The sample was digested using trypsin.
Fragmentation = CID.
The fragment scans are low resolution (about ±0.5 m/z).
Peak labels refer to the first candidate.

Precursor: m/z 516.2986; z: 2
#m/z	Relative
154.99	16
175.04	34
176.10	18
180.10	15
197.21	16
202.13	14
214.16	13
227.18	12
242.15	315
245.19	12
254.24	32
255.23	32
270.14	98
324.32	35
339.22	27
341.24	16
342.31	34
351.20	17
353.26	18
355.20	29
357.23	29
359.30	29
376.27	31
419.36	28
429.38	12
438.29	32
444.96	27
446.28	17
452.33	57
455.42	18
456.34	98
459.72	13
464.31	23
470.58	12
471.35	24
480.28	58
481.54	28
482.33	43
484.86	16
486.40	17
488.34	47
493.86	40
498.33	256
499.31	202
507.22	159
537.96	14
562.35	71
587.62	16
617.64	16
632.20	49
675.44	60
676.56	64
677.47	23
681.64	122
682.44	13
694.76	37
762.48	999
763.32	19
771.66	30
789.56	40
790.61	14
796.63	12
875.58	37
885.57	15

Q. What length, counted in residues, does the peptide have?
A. Residue count: 9.

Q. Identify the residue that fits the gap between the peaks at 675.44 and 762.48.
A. The spacing comes out at 87.04. That corresponds to serine (S), residue mass 87.03.

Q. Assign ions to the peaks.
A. y4 = 376.27, y5 = 562.35, y6 = 675.44, y7 = 762.48, y8 = 875.58, y8++ = 438.29, b2 = 270.14, b3 = 357.23, y4-NH3 = 359.30, b3-H2O = 339.22, b4-H2O = 452.33, a2 = 242.15, p-H2O++ = 507.22, y7 M+1 = 763.32

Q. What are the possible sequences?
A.
  [Carbamidomethyl]-VISIWSAAK	85%

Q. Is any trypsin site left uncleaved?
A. None.